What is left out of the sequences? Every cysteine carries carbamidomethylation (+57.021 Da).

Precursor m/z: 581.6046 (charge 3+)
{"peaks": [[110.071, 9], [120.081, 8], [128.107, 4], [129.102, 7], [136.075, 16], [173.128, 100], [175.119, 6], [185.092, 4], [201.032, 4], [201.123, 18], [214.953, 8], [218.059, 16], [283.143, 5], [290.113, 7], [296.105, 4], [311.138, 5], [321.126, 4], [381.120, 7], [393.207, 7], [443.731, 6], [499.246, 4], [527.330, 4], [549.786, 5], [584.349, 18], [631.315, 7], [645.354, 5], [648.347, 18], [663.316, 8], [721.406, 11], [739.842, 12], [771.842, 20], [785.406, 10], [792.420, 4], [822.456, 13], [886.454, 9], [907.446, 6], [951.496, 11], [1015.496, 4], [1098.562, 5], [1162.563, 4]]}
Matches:
1. SLGCYFETHGGVM[+15.9949]IR | high, 99%
Modifications: oxidation on M13
Elemental formula: C75H115N21O23S2
Calculated monoisotopic mass: 1741.7916 Da
Matched intensity: 85%
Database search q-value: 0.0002
Residues whose order the peaks leave open: S1-L2, G3-C4, G10-I14
Fragment annotation:
* 110.071 = H immonium
* 120.081 = F immonium
* 136.075 = Y immonium
* 173.128 = a2
* 175.119 = y1
* 201.123 = b2
* 218.059 = int(GC)
* 283.143 = int(YF-CO)
* 311.138 = int(YF)
* 381.120 = int(GCY)
* 393.207 = y7(2+)
* 443.731 = y8(2+)
* 499.246 = y9-H2O(2+)
* 527.330 = y5-CH4SO
* 584.349 = y6-CH4SO
* 631.315 = y6-NH3
* 648.347 = y6
* 663.316 = y11(2+)
* 721.406 = y7-CH4SO
* 739.842 = y13-CH4SO(2+)
* 771.842 = y13(2+)
* 785.406 = y7
* 822.456 = y8-CH4SO
* 886.454 = y8
* 951.496 = y9-CH4SO
* 1015.496 = y9
* 1098.562 = y10-CH4SO
* 1162.563 = y10

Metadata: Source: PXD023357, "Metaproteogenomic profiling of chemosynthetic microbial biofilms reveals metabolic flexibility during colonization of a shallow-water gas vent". Sample conditions: organism: microbial mat metagenome (Epsilon- and Gammaproteobacteria); material: filamentous microbial biofilm; setting: shallow-water marine gas vent, about 3 m depth; extract: total protein, Laemmli buffer and urea, in-gel trypsin digest; method: label-free nanoLC-MS/MS, C18, Q Exactive HF, data-dependent acquisition. The sample was digested using trypsin.